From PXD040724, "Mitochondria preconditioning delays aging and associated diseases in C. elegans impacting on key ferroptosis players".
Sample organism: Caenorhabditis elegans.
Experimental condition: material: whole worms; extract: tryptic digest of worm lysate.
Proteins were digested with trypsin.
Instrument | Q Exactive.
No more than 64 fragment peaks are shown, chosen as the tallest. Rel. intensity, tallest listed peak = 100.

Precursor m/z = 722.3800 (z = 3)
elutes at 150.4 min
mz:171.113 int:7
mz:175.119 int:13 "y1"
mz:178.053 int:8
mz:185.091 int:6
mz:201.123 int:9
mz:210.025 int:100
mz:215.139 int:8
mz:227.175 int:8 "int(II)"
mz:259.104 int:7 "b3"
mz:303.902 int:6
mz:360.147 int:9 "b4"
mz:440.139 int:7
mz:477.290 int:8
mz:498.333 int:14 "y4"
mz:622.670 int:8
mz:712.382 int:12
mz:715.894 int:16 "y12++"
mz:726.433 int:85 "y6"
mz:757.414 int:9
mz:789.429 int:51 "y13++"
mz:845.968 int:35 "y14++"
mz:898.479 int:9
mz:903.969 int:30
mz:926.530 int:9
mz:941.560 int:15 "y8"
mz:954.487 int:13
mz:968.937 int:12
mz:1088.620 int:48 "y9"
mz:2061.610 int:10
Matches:
  SGNTDLFNDIFSKPMPIIR (0.90)
PTMs: none
Chemical formula: C97H153N25O29S
Calculated monoisotopic mass: 2164.0987 Da
Mass error: +9.0 ppm
Intensity explained: 53%
Protein's organism: Caenorhabditis elegans
Precursor neutral mass: 2164.118 Da
Residues the ladder does not order: S1-N3, N8-I10, S12-K13, P14-M15, P16-I18